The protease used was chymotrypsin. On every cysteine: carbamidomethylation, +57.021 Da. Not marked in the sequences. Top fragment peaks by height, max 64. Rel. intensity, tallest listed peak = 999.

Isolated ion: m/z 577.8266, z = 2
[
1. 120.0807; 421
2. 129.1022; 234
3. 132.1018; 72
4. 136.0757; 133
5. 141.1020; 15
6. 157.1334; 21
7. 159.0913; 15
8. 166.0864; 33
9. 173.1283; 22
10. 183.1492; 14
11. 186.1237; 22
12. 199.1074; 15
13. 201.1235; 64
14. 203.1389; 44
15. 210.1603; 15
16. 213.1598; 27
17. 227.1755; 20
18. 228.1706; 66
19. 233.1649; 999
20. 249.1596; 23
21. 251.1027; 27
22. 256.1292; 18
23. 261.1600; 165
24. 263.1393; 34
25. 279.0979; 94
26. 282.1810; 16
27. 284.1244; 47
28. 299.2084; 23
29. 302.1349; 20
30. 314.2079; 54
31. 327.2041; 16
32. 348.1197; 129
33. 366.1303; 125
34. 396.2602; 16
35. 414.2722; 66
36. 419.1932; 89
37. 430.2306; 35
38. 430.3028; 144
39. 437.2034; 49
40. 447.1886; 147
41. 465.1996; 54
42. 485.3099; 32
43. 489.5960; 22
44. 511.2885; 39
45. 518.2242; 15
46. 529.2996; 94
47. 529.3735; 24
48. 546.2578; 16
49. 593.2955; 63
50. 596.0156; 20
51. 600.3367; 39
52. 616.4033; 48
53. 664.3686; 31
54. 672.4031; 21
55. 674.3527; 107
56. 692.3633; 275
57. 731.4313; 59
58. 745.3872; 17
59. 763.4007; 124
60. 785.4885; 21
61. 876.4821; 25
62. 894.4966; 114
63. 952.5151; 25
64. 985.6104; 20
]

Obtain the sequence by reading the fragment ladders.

Precursor m/z = 577.8266, charge = 2+, neutral mass = 1153.639 Da.

y ions, from the C-terminus, starting at water plus a proton (19.018):
y1 132.1018: +113.0840 = L/I
y2 203.1389: +71.0371 = A
y4 430.3028: +227.1639 = a mass that would fit K + V
y5 529.3735: +99.0707 = V
y6 616.4033: +87.0298 = S
y7 731.4313: +115.0280 = D
y8 894.4966: +163.0653 = Y
Difference between MH+ and the last y ion: 260.15 = a mass that would fit F + L/I

From the N-terminus, the b series, with one proton (1.007) as its origin:
b2 261.1600: +260.1527 = a mass that would fit F + L/I
b? 952.5151: +691.3551 = an open gap
The last b ion falls 184.12 short of MH+ minus water, which corresponds to a mass that would fit A + L/I

These steps get as far as [260.1527]YDSV[227.1639]AL, leaving the gaps open. I and L are not distinguished.

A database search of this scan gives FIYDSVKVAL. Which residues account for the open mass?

260.1527: FI, 260.152 by calculation
227.1639: KV, 227.163 by calculation
Peptide mass: 1153.638 Da (calculated).

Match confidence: 99%
Ion assignments:
132.1018 y1+
203.1389 y2+
430.3028 y4+
529.3735 y5+
616.4033 y6+
731.4313 y7+
894.4966 y8+
261.1600 b2+
952.5151 b8+
876.4821 y8-H2O+
233.1649 a2+
228.1706 int(VK)
251.1027 int(YD-CO)
279.0979 int(YD)
284.1244 int(DSV-H2O)
299.2084 int(KVA)
302.1349 int(DSV)
348.1197 int(YDS-H2O)
366.1303 int(YDS)
414.2722 int(SVKV)
430.2306 int(DSVK)
465.1996 int(YDSV)
120.0807 immonium F
136.0757 immonium Y